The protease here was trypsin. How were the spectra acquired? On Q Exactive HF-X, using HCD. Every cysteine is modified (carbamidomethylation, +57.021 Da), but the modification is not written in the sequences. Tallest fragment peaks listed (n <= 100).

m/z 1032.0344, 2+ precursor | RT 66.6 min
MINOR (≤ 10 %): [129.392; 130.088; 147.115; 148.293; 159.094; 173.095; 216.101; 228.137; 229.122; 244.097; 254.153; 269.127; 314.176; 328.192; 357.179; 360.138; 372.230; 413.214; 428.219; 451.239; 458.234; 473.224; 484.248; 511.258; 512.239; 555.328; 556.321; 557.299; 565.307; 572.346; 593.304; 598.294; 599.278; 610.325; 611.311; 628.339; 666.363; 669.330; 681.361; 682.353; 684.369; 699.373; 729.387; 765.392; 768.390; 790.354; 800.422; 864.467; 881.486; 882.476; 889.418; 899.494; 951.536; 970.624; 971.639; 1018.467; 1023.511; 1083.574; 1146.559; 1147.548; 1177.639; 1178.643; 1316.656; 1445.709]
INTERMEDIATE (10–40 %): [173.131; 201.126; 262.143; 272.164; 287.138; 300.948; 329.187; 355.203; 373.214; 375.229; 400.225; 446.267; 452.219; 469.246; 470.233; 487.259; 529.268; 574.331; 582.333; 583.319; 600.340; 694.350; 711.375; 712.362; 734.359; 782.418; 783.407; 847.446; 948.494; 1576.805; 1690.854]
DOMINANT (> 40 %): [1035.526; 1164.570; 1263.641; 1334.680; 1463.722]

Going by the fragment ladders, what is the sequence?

In neutral form, the 2+ precursor at m/z 1032.0344 has a mass of 2062.054 Da.

y ions in order from the C-terminus, measured from water plus a proton (19.018):
y1 147.115: +128.097 = K
y2 262.143: +115.028 = D
y3 375.229: +113.086 = L/I
y4 446.267: +71.038 = A
y5 574.331: +128.064 = Q
y6 734.359: +160.028 = C(+57.02)
y7 847.446: +113.087 = L/I
y8 948.494: +101.048 = T
y9 1035.526: +87.032 = S
y10 1164.570: +129.044 = E
y11 1263.641: +99.071 = V
y12 1334.680: +71.039 = A
y13 1463.722: +129.042 = E
y14 1576.805: +113.083 = L/I
y15 1690.854: +114.049 = N
From the final y ion to the full peptide (MH+): 372.21 = an unresolved gap

With a proton (1.007) as the starting point, the b ladder from the N-terminus reads:
b2 201.126: +200.119 = a gap that could be L/I + S, or T + V
b3 272.164: +71.038 = A
b4 373.214: +101.050 = T
b5 487.259: +114.045 = N
b6 600.340: +113.081 = L/I
b7 729.387: +129.047 = E
b8 800.422: +71.035 = A
b9 899.494: +99.072 = V

Together the steps give {200.119}ATNLEAVESTLCQALDK, with each open stretch written as its mass. Leu and Ile weigh the same, so both are written L.

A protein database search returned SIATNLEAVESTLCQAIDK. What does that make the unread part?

The gap of 200.119 is SI, calculated 200.116.
The whole peptide comes to 2062.025 Da, against 2062.054 measured.

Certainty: confident, 99%
Assignments:
  130.088 y1-NH3
  147.115 y1
  173.095 int AT
  173.131 a2
  201.126 b2
  216.101 int TN
  228.137 int NL
  229.122 int VE
  254.153 b3-H2O
  262.143 y2
  269.127 int ATN-H2O
  272.164 b3
  287.138 int ATN
  314.176 int LEA
  329.187 int TNL
  355.203 b4-H2O
  357.179 int NLE
  360.138 int CQA
  373.214 b4
  375.229 y3
  400.225 int IATN
  428.219 int NLEA
  446.267 y4
  469.246 b5-H2O
  470.233 b5-NH3
  473.224 int LCQA
  487.259 b5
  556.321 y5-H2O
  557.299 y5-NH3
  572.346 a6
  574.331 y5
  582.333 b6-H2O
  583.319 b6-NH3
  600.340 b6
  711.375 b7-H2O
  712.362 b7-NH3
  729.387 b7
  734.359 y6
  782.418 b8-H2O
  800.422 b8
  847.446 y7
  881.486 b9-H2O
  882.476 b9-NH3
  899.494 b9
  948.494 y8
  1023.511 p-NH3 2+
  1035.526 y9
  1146.559 y10-H2O
  1147.548 y10-NH3
  1164.570 y10
  1263.641 y11
  1334.680 y12
  1445.709 y13-H2O
  1463.722 y13
  1576.805 y14
  1690.854 y15